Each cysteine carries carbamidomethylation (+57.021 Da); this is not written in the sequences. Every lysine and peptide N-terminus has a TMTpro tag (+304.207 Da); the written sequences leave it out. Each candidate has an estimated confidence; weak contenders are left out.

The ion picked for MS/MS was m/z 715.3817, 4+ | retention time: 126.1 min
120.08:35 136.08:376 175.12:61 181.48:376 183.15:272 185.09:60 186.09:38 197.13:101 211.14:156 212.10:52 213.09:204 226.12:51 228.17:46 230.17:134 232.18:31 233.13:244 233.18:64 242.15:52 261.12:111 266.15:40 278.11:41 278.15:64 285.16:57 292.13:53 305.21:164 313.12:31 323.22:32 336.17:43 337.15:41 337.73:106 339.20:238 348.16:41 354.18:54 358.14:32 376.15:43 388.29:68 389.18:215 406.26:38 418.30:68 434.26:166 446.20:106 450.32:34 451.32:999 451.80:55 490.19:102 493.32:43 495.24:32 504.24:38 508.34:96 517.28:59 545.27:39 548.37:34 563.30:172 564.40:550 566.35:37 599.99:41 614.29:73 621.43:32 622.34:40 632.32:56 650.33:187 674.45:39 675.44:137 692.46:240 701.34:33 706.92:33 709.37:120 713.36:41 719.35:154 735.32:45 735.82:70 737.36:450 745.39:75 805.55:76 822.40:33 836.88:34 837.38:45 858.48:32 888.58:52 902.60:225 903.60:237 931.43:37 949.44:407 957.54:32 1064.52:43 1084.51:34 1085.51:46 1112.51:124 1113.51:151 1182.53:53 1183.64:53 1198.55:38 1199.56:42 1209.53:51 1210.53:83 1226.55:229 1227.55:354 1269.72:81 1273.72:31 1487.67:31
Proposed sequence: EESSPDYNPYQGVSVPLQLK [confident]
Calculated mass: 2857.4995 Da
Protein match: Secretogranin-2 (Scg2, Q03517)
Protein positions: 72-91
Precursor neutral mass: 2857.498 Da
Order taken from the database: P5-D6, P9-V15
Assigned peaks: 136.08 = immonium Y | 183.15 = int PL-CO | 185.09 = int SP | 186.09 = int QG | 197.13 = int VP | 211.14 = int PL | 212.10 = int NP | 213.09 = int PD | 233.13 = int PY-CO | 242.15 = int LQ | 261.12 = int PY | 278.11 = int YN | 285.16 = int QGV | 292.13 = int YQ | 305.21 = whole tag | 339.20 = int PLQ | 376.15 = int PDY | 389.18 = int PYQ | 406.26 = a1 | 434.26 = b1 | 446.20 = int PYQG | 451.32 = y1 | 451.80 = y5^2 | 490.19 = int PDYN | 545.27 = int PYQGV | 563.30 = b2 | 564.40 = y2 | 622.34 = a3 | 632.32 = b3-H2O | 650.33 = b3 | 674.45 = y3-H2O | 675.44 = y3-NH3 | 692.46 = y3 | 709.37 = a4 | 719.35 = b4-H2O | 737.36 = b4 | 805.55 = y4 | 902.60 = y5 | 903.60 = y5 13C | 931.43 = b6-H2O | 949.44 = b6 | 1084.51 = a7 | 1085.51 = a7 13C | 1112.51 = b7 | 1113.51 = b7 13C | 1198.55 = a8 | 1199.56 = a8 13C | 1209.53 = b8-NH3 | 1226.55 = b8

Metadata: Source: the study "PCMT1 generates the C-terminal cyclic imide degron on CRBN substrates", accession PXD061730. Organisms in this study: Homo sapiens and Mus musculus. The sample: run type: fraction series; material: hippocampus; tmt channels: wild type and Crbn knockout mice (4 each); fraction: 4. The protease used was trypsin. The instrument in this experiment was Orbitrap Eclipse; ions were fragmented by HCD.